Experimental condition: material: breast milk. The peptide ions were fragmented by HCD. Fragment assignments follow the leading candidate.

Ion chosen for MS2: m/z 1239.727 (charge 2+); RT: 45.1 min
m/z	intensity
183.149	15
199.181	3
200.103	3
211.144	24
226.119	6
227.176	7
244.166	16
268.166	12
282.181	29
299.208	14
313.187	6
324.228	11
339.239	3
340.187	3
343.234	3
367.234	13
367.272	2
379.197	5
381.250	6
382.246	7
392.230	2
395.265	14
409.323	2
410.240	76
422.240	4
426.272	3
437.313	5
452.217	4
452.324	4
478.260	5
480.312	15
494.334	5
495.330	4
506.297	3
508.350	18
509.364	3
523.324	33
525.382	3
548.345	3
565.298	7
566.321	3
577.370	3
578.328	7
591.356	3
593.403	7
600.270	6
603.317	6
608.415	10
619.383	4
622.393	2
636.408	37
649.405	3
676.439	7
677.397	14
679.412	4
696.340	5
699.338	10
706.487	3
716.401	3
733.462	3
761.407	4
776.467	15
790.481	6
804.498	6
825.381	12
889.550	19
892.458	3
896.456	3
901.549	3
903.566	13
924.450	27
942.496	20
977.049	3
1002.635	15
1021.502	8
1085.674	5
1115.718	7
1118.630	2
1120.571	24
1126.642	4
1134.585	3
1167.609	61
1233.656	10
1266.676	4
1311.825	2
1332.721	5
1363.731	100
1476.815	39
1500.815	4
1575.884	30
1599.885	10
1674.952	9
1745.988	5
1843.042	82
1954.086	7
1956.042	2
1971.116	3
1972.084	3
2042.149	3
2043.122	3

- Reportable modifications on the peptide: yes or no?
  The answer is no.

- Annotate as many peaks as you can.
  244.17: y(2)
343.23: y(3)
603.32: y(5)
716.40: y(6)
942.50: y(8)
1167.61: y(10)
1266.68: y(11)
1363.73: y(12)
1476.82: y(13)
1575.88: y(14)
1674.95: y(15)
1745.99: y(16)
1843.04: y(17)
1971.12: y(18)
2042.15: y(19)
1126.64: y(21)(2+)
227.18: b(2)
324.23: b(3)
437.31: b(4)
508.35: b(5)
636.41: b(6)
733.46: b(7)
804.50: b(8)
903.57: b(9)
1002.64: b(10)
1115.72: b(11)
1954.09: y(18)-NH3
977.05: y(18)-H2O(2+)
619.38: b(6)-NH3
199.18: a(2)
608.42: a(6)
183.15: internal LP-CO
200.10: internal AQ
211.14: internal LP
226.12: internal QP
268.17: internal PAV
282.18: internal PLA
313.19: internal LAQ
340.19: internal PEI
367.23: internal PAVV
395.27: internal LPLA
410.24: internal PLAQ
422.24: internal PVPQ
452.22: internal PQPE
565.30: internal PQPEI
577.37: internal PAVVLP
578.33: internal PLAQPA
600.27: internal PEIME
696.34: internal PQPEIM
699.34: internal PEIMEV

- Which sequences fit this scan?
  1. ILPLAQPAVVLPVPQPEIMEVPK (0.99)

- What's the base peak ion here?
  At m/z 1363.731: y(12), corresponding to the last 12 residues (PVPQPEIMEVPK), charge 1+.

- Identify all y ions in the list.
  y2, y3, y5, y6, y8, y10, y11, y12, y13, y14, y15, y16, y17, y18, y19 and y21.